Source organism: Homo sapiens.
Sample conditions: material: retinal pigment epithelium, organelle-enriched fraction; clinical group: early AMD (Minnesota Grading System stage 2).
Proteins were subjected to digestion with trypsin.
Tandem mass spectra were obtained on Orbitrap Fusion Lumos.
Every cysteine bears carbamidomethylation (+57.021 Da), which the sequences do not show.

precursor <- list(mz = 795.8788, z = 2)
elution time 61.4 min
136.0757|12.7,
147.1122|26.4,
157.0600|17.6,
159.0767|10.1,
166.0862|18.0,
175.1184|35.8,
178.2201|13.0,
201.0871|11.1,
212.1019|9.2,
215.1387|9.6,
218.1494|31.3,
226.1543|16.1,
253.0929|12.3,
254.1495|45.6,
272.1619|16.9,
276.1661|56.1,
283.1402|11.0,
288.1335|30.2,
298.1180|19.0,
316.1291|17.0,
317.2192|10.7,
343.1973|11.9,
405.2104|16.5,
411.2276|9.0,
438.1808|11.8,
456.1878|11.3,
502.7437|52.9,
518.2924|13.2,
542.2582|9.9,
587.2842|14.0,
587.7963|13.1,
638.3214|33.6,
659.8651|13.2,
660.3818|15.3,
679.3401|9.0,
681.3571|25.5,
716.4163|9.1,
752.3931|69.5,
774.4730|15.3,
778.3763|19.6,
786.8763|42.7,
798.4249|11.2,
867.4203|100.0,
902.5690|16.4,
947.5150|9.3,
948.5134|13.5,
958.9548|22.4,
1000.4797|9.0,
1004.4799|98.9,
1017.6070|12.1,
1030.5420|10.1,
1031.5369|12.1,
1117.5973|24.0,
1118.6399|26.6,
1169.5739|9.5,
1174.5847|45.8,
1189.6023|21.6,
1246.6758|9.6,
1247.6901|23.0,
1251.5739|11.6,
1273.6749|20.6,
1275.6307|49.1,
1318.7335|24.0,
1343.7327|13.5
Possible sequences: {"EWTGLHDAYLETR": 0.99}
Mods: none; Molecular formula: C71H103N19O23; Calculated mass: 1589.7474 Da; Error: -2.7 ppm; Backbone bonds with an ion: 10 of 12; Organism: Homo sapiens; Observed mass: 1589.743 Da; Order not shown by the fragments: E1-W2, G4-L5
Peaks accounted for:
136.0757|12.7 Imm-Y,
147.1122|26.4 none,
157.0600|17.6 none,
159.0767|10.1 none,
166.0862|18.0 none,
175.1184|35.8 y1,
178.2201|13.0 none,
201.0871|11.1 none,
212.1019|9.2 none,
215.1387|9.6 none,
218.1494|31.3 none,
226.1543|16.1 none,
253.0929|12.3 int HD,
254.1495|45.6 none,
272.1619|16.9 none,
276.1661|56.1 y2,
283.1402|11.0 none,
288.1335|30.2 a2,
298.1180|19.0 b2-18,
316.1291|17.0 b2,
317.2192|10.7 none,
343.1973|11.9 none,
405.2104|16.5 y3,
411.2276|9.0 none,
438.1808|11.8 none,
456.1878|11.3 b4-18,
502.7437|52.9 y8^2,
518.2924|13.2 y4,
542.2582|9.9 none,
587.2842|14.0 b5,
587.7963|13.1 y10^2,
638.3214|33.6 y11^2,
659.8651|13.2 none,
660.3818|15.3 none,
679.3401|9.0 none,
681.3571|25.5 y5,
716.4163|9.1 none,
752.3931|69.5 y6,
774.4730|15.3 none,
778.3763|19.6 none,
786.8763|42.7 parent-18^2,
798.4249|11.2 none,
867.4203|100.0 y7,
902.5690|16.4 none,
947.5150|9.3 none,
948.5134|13.5 none,
958.9548|22.4 none,
1000.4797|9.0 none,
1004.4799|98.9 y8,
1017.6070|12.1 none,
1030.5420|10.1 none,
1031.5369|12.1 none,
1117.5973|24.0 none,
1118.6399|26.6 none,
1169.5739|9.5 none,
1174.5847|45.8 y10,
1189.6023|21.6 none,
1246.6758|9.6 none,
1247.6901|23.0 none,
1251.5739|11.6 none,
1273.6749|20.6 none,
1275.6307|49.1 y11,
1318.7335|24.0 none,
1343.7327|13.5 none
Probable co-eluting peptide: ASLAETDKITLEVAK, 2+, precursor 794.94. Ions: y1 147.11, b2 159.08, y2 218.15, b3 272.16, y3 317.22, b4 343.20, b10 1030.54